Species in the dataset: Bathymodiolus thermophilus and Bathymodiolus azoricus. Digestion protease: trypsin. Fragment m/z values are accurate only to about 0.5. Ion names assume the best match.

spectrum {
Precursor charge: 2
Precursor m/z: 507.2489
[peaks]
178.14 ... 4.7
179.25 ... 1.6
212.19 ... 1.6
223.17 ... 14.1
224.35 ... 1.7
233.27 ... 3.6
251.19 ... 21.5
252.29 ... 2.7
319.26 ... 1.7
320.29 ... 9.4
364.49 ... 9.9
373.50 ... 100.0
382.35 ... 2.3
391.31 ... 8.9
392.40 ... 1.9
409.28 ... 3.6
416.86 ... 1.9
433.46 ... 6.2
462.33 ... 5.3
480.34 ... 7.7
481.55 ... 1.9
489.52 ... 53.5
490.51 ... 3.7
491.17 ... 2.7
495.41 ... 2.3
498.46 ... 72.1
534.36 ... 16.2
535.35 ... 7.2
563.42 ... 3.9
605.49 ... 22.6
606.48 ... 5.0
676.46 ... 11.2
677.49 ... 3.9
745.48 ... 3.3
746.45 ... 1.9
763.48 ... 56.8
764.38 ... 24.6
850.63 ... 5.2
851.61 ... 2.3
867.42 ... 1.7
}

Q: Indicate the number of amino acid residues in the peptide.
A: Peptide length = 10 residues.

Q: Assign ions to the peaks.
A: 319.26: y3 +ATK | 433.46: y4 +N | 534.36: y5 +T | 605.49: y6 +A | 676.46: y7 +A | 763.48: y8 +S | 382.35: y8^2+ | 251.19: b2 +YS | 409.28: b4 +SA | 480.34: b5 +A | 745.48: y8-18 | 373.50: y8-18^2+ | 233.27: b2-18 | 320.29: b3-18 | 391.31: b4-18 | 462.33: b5-18 | 563.42: b6-18 | 223.17: a2 | 498.46: p-18^2+ | 392.40: b4-18 isotope | 535.35: y5 isotope | 606.48: y6 isotope | 764.38: y8 isotope

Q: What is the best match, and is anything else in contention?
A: {"YSSAATNATK": "99%"}

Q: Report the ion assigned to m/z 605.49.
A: m/z 605.49 is identified as y6, representing the last 6 residues (ATNATK), charge 1+.

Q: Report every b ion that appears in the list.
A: b2, b4 and b5.

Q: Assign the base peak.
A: The peak at m/z 373.50 comes from y8-18^2+, that is, the last 8 residues (SAATNATK), charge 2+ after loss of water.